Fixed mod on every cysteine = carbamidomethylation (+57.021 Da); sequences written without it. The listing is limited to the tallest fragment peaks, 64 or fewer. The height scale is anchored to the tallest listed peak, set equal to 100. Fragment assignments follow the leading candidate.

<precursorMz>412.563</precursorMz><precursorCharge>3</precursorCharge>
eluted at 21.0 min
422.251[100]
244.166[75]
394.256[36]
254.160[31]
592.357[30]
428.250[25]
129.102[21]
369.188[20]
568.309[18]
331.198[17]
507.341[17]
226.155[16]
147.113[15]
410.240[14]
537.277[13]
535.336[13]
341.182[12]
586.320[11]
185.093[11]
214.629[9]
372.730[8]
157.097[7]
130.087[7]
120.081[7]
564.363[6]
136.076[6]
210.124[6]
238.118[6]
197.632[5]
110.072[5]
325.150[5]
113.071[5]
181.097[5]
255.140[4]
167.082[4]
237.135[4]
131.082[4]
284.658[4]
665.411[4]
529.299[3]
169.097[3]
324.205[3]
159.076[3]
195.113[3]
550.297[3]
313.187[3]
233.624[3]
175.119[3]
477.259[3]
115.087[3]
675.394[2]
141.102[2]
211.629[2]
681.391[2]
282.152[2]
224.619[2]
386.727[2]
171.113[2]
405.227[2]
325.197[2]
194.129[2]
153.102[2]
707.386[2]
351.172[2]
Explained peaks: 422.25: internal PRPA, 244.17: y2, 592.36: internal PRPALG, 428.25: y4, 129.10: y1-18, 369.19: b3, 568.31: y6-18, 331.20: y3, 226.16: y2-18, 147.11: y1, 410.24: y4-18, 537.28: b5, 535.34: internal PRPAL, 586.32: y6, 185.09: a2, 214.63: y4^2, 157.10: y3-18^2, 130.09: y1-17, 284.66: y6-18^2, 529.30: y5, 313.19: y3-18, 233.62: b4^2, 681.39: y7-18, 224.62: b4-18^2, 325.20: internal RPA, 707.39: b7
Proposed peptide: DPRPALGTPSPK, probability 99%
PTMs: none
Theoretical neutral mass: 1234.6670 Da
Order not shown by the fragments: D1-R3

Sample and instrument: Conditions of this sample: run type: standard. How were the ions fragmented? By HCD. Origin: chemical peptide synthesis.